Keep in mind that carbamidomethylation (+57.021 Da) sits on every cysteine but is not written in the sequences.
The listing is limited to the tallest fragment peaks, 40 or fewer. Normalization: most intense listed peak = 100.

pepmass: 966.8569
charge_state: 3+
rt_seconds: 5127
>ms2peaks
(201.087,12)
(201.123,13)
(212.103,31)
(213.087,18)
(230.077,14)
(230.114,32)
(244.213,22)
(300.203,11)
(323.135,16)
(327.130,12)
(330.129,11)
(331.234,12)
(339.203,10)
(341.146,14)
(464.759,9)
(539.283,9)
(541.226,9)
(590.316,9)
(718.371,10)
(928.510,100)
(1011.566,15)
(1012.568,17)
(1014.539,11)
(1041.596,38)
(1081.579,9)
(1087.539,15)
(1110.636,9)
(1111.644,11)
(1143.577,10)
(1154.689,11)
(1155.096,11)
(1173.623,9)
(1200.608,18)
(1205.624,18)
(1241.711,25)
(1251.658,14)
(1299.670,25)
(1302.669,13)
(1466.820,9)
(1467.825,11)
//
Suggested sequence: DNPLPQHVIEGVTGSLSIIPIQAESVGK
Posterior probability: 0.90
Mods: none | Molecular formula: C128H212N34O42 | Protein match: WW domain-containing protein (EHI_188220, C4M196) | Neutral mass: 2897.549 Da | Order not shown by the fragments: D1-N2, L4-I9, T13-L16, P20-I21, A23-K28
Assignments: 928.510 is y9, 1041.596 is y10, 212.103 is internal NP, 1241.711 is y12, 1299.670 is b12, 1200.608 is b11, 230.077 is b2, 201.123 is internal VT, 327.130 is b3, 201.087 is internal AE, 1154.689 is y11, 1014.539 is b9, 1143.577 is b10, 339.203 is internal LPQ, 718.371 is y7, 590.316 is y6, 539.283 is internal PIQAE, 464.759 is y9²⁺

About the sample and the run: Origin (species): Entamoeba histolytica HM-1:IMSS. Recorded for this sample: strain: HM-1:IMSS; material: trophozoites; genotype: empty vector (pEhEx-HA mock); treatment: DSP crosslinking; medium: BIS medium; extract: anti-HA co-immunoprecipitation eluate. The proteins underwent trypsin digestion. Instrument used: Orbitrap Fusion Lumos.